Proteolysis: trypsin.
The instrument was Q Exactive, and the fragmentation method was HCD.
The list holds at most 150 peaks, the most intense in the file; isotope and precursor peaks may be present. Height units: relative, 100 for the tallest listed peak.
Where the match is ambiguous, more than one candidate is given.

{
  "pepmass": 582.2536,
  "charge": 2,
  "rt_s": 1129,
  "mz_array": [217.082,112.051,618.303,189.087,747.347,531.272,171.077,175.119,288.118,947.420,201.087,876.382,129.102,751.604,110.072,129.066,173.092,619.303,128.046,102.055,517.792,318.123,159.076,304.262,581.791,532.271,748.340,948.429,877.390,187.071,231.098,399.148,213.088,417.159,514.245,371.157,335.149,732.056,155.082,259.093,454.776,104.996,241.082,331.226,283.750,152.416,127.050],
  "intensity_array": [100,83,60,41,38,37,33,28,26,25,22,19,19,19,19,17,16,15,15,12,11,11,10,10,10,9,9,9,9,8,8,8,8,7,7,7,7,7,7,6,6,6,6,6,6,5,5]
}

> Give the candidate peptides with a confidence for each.
TDAEESPVC(+57.02)R
Estimated confidence: 99%

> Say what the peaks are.
b2 at 217.082, y5 at 618.303, a2 at 189.087, y6 at 747.347, y4 at 531.272, y1 at 175.119, b3 at 288.118, y8 at 947.420, int(AE) at 201.087, y7 at 876.382, int(AE-28) at 173.092, y5 iso1 at 619.303, immonium E at 102.055, y2-17 at 318.123, int(DA-28) at 159.076, y4 iso1 at 532.271, y8 iso1 at 948.429, y7 iso1 at 877.390, int(DA) at 187.071, int(EE-28) at 231.098, b4-18 at 399.148, b4 at 417.159, y4-17 at 514.245, y2 at 335.149, int(EE) at 259.093, int(EE-18) at 241.082

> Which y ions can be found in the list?
y1, y2, y4, y5, y6, y7 and y8.

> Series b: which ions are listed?
b2, b3 and b4.

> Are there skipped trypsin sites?
None.

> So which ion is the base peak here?
The peak at m/z 217.082 belongs to b2, i.e. the first 2 residues (TD), charge 1+.